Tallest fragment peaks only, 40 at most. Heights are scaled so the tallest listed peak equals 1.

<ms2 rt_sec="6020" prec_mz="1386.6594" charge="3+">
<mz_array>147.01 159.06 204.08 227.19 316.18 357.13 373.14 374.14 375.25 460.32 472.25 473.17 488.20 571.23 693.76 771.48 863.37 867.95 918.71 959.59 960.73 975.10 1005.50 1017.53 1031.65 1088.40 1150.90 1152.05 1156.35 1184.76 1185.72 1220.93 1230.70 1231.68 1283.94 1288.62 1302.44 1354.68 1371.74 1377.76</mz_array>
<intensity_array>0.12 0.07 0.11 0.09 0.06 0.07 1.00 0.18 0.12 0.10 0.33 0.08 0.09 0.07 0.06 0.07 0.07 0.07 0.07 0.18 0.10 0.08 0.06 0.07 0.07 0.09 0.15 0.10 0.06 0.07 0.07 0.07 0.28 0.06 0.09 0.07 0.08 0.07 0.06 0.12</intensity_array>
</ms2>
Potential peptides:
1. STWIKNQDDSLTETDTLEITDQDMFGDVSTSLVVPEK, probability 90%
Molecular formula: C178H281N43O69S
Monoisotopic mass: 4156.9522 Da
Error: +1.0 ppm
Matched intensity: 69%
Protein: Phosphofurin acidic cluster sorting protein 1 (Pacs1, Q8K212)
Residues: 440-476
Measured neutral mass: 4156.956 Da
Order not fixed by the main ion series: S1-I4, K5-D9, S10-L11, T12-D15, E18-M24, G26-V28, S29-T30, S31-L32, P35-E36
Peaks accounted for: y1 +K = 147.01, y3 +PE = 373.14, y4 +V = 472.25, y5 +V = 571.23, y7 +SL = 771.48, y9 +ST = 959.59, y12 +GDV = 1230.70, y13 +F = 1377.76, b4 = 488.20, b9 = 1088.40, b11 +SL = 1288.62, b15^2+ = 867.95, b16^2+ +T = 918.71, b17^2+ +L = 975.10, b3-H2O = 357.13, b12-H2O = 1371.74, a4 = 460.32, immonium W = 159.06, y3 13C = 374.14, y4 13C = 473.17, y9 13C = 960.73, y12 13C = 1231.68

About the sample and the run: The sample originates from Mus musculus. Sample conditions: strain: Swiss; material: brain synaptic membrane fraction; time: postnatal day 15. Protein cleavage by trypsin. MS/MS on Orbitrap Fusion, fragmentation by HCD. Low-resolution MS/MS; allow 0.5 m/z on fragment masses.